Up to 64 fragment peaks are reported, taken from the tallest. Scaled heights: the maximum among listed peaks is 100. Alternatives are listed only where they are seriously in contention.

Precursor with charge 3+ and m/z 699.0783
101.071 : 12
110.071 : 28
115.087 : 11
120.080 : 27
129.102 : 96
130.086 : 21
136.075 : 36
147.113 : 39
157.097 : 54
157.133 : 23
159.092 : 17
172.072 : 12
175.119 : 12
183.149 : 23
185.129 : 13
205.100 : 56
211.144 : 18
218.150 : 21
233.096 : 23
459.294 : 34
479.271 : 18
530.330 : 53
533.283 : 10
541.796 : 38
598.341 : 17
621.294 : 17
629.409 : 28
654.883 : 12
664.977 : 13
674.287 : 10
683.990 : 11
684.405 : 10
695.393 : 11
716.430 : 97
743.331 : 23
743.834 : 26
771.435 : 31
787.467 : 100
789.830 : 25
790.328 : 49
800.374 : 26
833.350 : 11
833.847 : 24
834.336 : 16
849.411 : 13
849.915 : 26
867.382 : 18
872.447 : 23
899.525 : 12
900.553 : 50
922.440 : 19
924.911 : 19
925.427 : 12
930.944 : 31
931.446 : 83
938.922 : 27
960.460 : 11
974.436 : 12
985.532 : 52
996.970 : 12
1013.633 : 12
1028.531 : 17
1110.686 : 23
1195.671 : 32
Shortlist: {"NGGSSLLKDLPLLASVAGGVVK": "99%"}
Molecular formula: C93H163N25O29; Error: +3.9 ppm; Explained intensity: 41%; Backbone bonds with an ion: 10 of 21; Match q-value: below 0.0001; Protein match: tRNA-dihydrouridine synthase (Amuc_1587, B2ULM0); Precursor neutral mass: 2094.213 Da; Residues the ladder does not order: N1-G2, G3-D9, S15-V16, G18-V21
Assignments: y1-H2O at 129.102, y1-NH3 at 130.086, y1 at 147.113, b2 at 172.072, y5 at 459.294, y6 at 530.330, b11-NH3^2 at 533.283, b11^2 at 541.796, b12^2 at 598.341, b13^2 at 654.883, y8 at 716.430, y9 at 787.467, b9 at 872.447, y10 at 900.553, b10 at 985.532, y11 at 1013.633, y12 at 1110.686, b12 at 1195.671

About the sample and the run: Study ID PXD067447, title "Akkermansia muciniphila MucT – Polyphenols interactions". This sample is of Akkermansia muciniphila ATCC BAA-835 origin. Sample details: strain: MucT (ATCC BAA-835); material: cells; medium: basal medium; treatment: vehicle control; time: 21 h. The protein sample was treated with trypsin for digestion. Recorded with HCD fragmentation (instrument: Orbitrap Exploris 480).